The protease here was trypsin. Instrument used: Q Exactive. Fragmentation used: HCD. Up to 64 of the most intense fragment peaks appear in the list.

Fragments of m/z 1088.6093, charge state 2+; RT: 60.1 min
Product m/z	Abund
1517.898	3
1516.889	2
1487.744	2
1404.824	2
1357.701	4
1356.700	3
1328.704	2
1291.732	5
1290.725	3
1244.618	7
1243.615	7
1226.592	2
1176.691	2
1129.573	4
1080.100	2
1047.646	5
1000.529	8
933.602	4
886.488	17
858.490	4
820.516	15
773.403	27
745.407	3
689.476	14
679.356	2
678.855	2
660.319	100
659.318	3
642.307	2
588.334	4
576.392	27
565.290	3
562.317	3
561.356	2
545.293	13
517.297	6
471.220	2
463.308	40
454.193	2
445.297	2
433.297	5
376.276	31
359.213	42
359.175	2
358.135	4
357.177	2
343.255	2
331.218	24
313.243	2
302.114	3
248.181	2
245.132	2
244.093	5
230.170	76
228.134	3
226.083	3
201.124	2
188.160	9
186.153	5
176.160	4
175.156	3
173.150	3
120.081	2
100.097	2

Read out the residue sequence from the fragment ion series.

The precursor m/z of 1088.6093 at charge 2+ translates to a neutral mass of 2175.204 Da.

Starting from water plus a proton (19.018), the y series reads from the C-terminus:
y1 376.276: +357.258 = K(+229.16)
y2 463.308: +87.032 = S
y3 576.392: +113.084 = L/I
y4 689.476: +113.084 = L/I
y5 820.516: +131.040 = M
y6 933.602: +113.086 = L/I
y7 1047.646: +114.044 = N
y8 1176.691: +129.045 = E
y9 1290.725: +114.034 = N
y11 1516.889: +226.164 = tentatively L/I + L/I
From the final y ion to the whole peptide (MH+): 659.32 = an unresolved gap

b series, reading in from the N-terminus, initial value a proton (1.007):
b1 359.213: +358.206 = E with the terminal +229.16
b2 545.293: +186.080 = W
b3 660.319: +115.026 = D
b4 773.403: +113.084 = L/I
b5 886.488: +113.085 = L/I
b6 1000.529: +114.041 = N
b7 1129.573: +129.044 = E
b8 1243.615: +114.042 = N
b9 1356.700: +113.085 = L/I
b10 1487.744: +131.044 = M

[TMT6plex]-EWDLLNENIMLLSK[TMT6plex] matches; calculated mass 2175.202 Da. Caveat: nothing in these steps tells L from I.

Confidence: 99%
Annotation: internal LS (201.124) | internal NE-H2O (226.083) | internal LN (228.134) | cleaved tag (230.170) | internal NE (244.093) | internal IM (245.132) | internal WD (302.114) | a1 (331.218) | internal LNE (357.177) | internal NEN (358.135) | internal NIM (359.175) | b1 (359.213) | y1 (376.276) | y2-H2O (445.297) | y2 (463.308) | internal LNEN (471.220) | a2 (517.297) | b2 (545.293) | y3 (576.392) | b3-H2O (642.307) | b3 (660.319) | y4 (689.476) | a4 (745.407) | b4 (773.403) | y5 (820.516) | a5 (858.490) | b5 (886.488) | y6 (933.602) | b6 (1000.529) | y7 (1047.646) | parent-NH3^2 (1080.100) | b7 (1129.573) | y8 (1176.691) | b8-NH3 (1226.592) | b8 (1243.615) | b8+i (1244.618) | y9 (1290.725) | y9+i (1291.732) | a9 (1328.704) | b9 (1356.700) | b9+i (1357.701) | b10 (1487.744) | y11 (1516.889) | y11+i (1517.898)